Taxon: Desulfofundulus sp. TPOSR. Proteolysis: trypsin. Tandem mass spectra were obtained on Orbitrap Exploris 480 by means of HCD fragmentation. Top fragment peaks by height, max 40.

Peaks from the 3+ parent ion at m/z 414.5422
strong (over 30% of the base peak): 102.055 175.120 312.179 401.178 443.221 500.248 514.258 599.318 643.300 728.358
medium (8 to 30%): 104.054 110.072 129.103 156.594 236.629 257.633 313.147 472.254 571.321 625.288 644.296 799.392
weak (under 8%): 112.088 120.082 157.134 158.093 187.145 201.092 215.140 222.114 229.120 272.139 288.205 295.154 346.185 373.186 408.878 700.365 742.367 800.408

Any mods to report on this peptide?
No.

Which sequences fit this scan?
#1 DREVVEAMHR - secure, 99%

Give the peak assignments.
y1	175.120
y2	312.179
y2(2+)	156.594
y3	443.221
y3(2+)	222.114
y4	514.258
y4(2+)	257.633
y5	643.300
y6	742.367
b2	272.139
b3	401.178
b3(2+)	201.092
b4	500.248
b5	599.318
b6	728.358
b7	799.392
y1-NH3	158.093
y2-NH3	295.154
y5-H2O	625.288
y5-H2O(2+)	313.147
a3	373.186
a4	472.254
a5	571.321
a6	700.365
internal EV	229.120
immonium E	102.055
immonium M	104.054
immonium H	110.072
immonium R-NH3	112.088

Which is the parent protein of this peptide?
anaerobic carbon-monoxide dehydrogenase (SAMN02745219_00173, A0A1M6AJZ4, Desulfofundulus thermosubterraneus), residues 184 to 193 (shared; other genes: 1).

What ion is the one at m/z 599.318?
That's b5 at m/z 599.318, in other words the first 5 residues (DREVV), charge 1+.

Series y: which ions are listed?
y1, y2, y3, y4, y5 and y6.

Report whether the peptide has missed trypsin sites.
Total missed: 1 (after R2).